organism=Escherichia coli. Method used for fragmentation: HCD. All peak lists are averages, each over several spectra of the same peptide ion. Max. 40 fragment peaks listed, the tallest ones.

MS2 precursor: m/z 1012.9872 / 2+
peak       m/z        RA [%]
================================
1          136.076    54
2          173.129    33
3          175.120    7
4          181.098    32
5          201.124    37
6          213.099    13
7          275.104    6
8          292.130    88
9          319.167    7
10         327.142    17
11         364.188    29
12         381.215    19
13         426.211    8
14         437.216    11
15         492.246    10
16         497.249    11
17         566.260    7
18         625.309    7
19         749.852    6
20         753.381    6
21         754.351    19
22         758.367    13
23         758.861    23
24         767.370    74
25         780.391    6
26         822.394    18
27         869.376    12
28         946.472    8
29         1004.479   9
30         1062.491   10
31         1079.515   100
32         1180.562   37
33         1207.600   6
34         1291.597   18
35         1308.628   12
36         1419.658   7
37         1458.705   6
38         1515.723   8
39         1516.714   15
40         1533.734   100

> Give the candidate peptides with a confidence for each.
SIYQPQQTPLDEQAVNHG
Certainty: 99%

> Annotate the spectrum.
y(2): 213.10
y(3): 327.14
y(4): 426.21
y(5): 497.25
y(6): 625.31
y(7): 754.35
y(8): 869.38
y(10): 1079.52
y(11): 1180.56
y(12): 1308.63
y(14): 1533.73
y(14)++: 767.37
b(2): 201.12
b(3): 364.19
b(4): 492.25
b(8): 946.47
y(10)-NH3: 1062.49
y(12)-NH3: 1291.60
y(13)-NH3: 1419.66
y(14)-H2O: 1515.72
y(14)-NH3: 1516.71
y(14)-H2O++: 758.37
y(14)-NH3++: 758.86
y(15)-H2O++: 822.39
a(2): 173.13
p-NH3++: 1004.48
int(YQ): 292.13
imm(Y): 136.08